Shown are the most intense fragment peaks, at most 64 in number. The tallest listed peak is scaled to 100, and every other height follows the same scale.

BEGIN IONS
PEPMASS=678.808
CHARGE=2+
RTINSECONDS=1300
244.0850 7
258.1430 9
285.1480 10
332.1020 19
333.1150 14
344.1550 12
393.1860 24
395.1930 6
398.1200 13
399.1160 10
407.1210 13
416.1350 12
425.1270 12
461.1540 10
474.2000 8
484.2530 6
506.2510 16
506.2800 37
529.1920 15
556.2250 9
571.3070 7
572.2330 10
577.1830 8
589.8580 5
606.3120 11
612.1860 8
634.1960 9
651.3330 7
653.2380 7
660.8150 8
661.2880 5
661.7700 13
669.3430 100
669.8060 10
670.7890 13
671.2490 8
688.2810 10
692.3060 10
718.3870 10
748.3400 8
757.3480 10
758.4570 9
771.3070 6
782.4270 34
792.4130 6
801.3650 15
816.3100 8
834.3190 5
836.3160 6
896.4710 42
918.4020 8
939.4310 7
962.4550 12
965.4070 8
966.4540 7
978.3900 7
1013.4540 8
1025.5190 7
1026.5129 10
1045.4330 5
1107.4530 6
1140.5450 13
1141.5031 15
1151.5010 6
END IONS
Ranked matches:
* TDDENIYISMR - 99%
Modified residues: none
Molecular formula: C56H89N15O22S
Monoisotopic mass: 1355.6027 Da
Cleavages seen: 6 of 10
Measured neutral mass: 1355.601 Da
Residues whose order the peaks leave open: T1-D2, I8-R11
Fragment assignments:
506.2800  y_4
669.3430  y_5 +Y
782.4270  y_6 +I
896.4710  y_7 +N
1025.5190  y_8 +E
1140.5450  y_9 +D
461.1540  b_4
688.2810  b_6 +NI
651.3330  y_5-H2O
671.2490  b_6-NH3
834.3190  b_7-NH3
669.8060  precursor-H2O 2+

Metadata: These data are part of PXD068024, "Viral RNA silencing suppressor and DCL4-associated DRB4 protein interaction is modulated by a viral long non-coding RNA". Source organism: Nicotiana benthamiana. Sample conditions: material: leaf; treatment: TurboID-EYFP-p14 (bait); extract: streptavidin enrichment of biotinylated proteins; dose: 200 µM biotin; time: 40 h post-infiltration plus 6 h biotin; method: timsTOF Pro 2, DDA. Digestion of the proteins employed trypsin.